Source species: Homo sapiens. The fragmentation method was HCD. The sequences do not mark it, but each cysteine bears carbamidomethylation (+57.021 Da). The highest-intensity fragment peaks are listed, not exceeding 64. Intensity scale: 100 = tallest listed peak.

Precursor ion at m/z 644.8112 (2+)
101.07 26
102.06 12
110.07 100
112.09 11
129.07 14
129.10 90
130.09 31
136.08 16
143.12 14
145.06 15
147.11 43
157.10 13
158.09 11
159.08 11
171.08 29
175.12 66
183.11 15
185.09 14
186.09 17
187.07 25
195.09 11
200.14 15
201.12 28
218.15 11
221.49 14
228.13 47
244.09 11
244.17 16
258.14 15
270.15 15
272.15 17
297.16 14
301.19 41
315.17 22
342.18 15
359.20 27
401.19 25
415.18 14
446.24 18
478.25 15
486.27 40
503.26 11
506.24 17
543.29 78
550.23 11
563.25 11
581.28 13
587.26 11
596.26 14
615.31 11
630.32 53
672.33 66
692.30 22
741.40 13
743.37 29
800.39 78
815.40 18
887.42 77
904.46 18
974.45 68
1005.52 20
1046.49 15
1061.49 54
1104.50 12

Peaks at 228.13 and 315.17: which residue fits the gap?
The spacing comes out at 87.04. That corresponds to serine (S), residue mass 87.03.

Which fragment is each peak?
147.11: y1 +K
244.17: y2 +P
301.19: y3 +G
486.27: y5 +GQ
615.31: y6 +E
672.33: y7 +G
743.37: y8 +A
800.39: y9 +G
887.42: y10 +S
974.45: y11 +S
1061.49: y12 +S
228.13: b3 +GGL
315.17: b4 +S
129.10: y1-H2O
130.09: y1-NH3
297.16: b4-H2O
200.14: a3
186.09: internal GAG
244.09: internal GEG
258.14: internal GLS
101.07: immonium Q
102.06: immonium E

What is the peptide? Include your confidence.
GGLSSSGAGEGQGPK, probability 99%

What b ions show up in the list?
b3 and b4.